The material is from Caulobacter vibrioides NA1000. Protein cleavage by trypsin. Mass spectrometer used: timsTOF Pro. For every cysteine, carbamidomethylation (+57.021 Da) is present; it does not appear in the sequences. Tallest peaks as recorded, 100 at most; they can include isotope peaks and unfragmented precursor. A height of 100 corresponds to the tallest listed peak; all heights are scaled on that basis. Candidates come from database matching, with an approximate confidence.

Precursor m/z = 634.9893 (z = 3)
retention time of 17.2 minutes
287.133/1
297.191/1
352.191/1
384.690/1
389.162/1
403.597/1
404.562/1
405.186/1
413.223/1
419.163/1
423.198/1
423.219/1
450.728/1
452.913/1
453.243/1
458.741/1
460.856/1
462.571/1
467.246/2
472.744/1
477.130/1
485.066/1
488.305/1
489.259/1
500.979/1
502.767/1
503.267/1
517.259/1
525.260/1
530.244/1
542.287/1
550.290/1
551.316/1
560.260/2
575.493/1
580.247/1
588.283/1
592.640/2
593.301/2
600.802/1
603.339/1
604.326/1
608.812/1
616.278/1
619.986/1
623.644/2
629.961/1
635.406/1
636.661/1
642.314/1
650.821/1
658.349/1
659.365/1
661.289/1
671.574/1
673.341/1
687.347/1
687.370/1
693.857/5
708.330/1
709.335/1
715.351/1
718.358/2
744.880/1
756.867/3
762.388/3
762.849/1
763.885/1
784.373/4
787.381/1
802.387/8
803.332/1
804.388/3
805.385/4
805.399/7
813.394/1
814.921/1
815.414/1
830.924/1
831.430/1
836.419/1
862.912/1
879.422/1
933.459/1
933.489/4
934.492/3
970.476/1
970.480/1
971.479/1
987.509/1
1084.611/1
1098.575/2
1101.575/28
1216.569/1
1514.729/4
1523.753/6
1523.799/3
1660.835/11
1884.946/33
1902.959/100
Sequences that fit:
#1 EIHHAVDPAKSDDVLEK (prob. 0.99)
Formula: C82H131N23O29
Theoretical neutral mass: 1901.9483 Da
Share of listed intensity explained: 70%
Bond coverage: 13 of 16
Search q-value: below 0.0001
Protein's organism: Caulobacter vibrioides
Assignments:
297.191 → int. PAK
352.191 → a3
423.198 → int. HAVD
458.741 → y8-17^2
467.246 → y8^2
488.305 → y4
489.259 → a4
502.767 → y9^2
503.267 → y9^2+i
517.259 → b4
542.287 → y10-18^2
588.283 → b5
593.301 → b11^2
603.339 → y5
608.812 → y11^2
642.314 → b12-17^2
650.821 → b12^2
658.349 → y12^2
659.365 → a6
687.347 → b6
693.857 → y13^2
708.330 → b13^2
718.358 → y6
762.388 → y14^2
784.373 → b7-18
787.381 → y7-18
802.387 → b7
805.399 → y7
830.924 → y15^2
831.430 → y15^2+i
933.489 → y8
934.492 → y8+i
970.480 → b9
971.479 → b9+i
987.509 → y9-17
1098.575 → b10
1101.575 → y10
1514.729 → b14
1523.753 → y14
1660.835 → y15
1902.959 → p